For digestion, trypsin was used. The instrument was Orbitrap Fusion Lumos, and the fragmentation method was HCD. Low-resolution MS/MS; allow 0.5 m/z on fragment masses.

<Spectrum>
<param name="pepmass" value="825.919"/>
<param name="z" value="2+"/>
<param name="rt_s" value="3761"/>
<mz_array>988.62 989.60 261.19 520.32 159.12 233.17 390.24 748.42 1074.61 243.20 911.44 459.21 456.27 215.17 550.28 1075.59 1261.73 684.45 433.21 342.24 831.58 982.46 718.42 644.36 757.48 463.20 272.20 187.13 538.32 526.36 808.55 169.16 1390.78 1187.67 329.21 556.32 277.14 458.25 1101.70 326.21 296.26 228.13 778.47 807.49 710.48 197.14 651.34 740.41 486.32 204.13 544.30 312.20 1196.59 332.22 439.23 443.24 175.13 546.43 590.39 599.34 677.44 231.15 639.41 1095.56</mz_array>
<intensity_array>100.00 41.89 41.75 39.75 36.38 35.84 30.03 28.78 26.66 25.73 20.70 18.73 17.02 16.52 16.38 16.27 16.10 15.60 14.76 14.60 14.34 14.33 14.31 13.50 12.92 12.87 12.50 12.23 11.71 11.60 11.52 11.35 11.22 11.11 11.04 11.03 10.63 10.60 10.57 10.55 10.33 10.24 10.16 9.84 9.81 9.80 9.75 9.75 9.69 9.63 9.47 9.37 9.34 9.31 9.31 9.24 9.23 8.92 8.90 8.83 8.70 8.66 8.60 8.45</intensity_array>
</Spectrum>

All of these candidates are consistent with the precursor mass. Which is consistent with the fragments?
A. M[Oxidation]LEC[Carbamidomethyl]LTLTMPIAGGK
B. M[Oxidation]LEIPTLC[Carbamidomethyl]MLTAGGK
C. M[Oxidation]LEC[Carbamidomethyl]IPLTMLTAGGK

M[Oxidation]LEC[Carbamidomethyl]IPLTMLTAGGK (C). The number of matched b and y ions is 9 for A, 10 for B and 13 for C.

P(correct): 0.99
Ions assigned: [(988.62, "y(10)"), (989.60, "y(10) 13C"), (261.19, "y(3) or b(2)"), (233.17, "a(2)"), (390.24, "b(3)"), (243.20, "b(2)-H2O or y(3)-H2O"), (550.28, "b(4)"), (1261.73, "y(12)"), (433.21, "y(5)"), (187.13, "y(2)-NH3"), (1390.78, "y(13) or b(12)"), (1101.70, "y(11)"), (778.47, "y(8)"), (204.13, "y(2)"), (332.22, "y(4)"), (546.43, "y(6)"), (677.44, "y(7)")]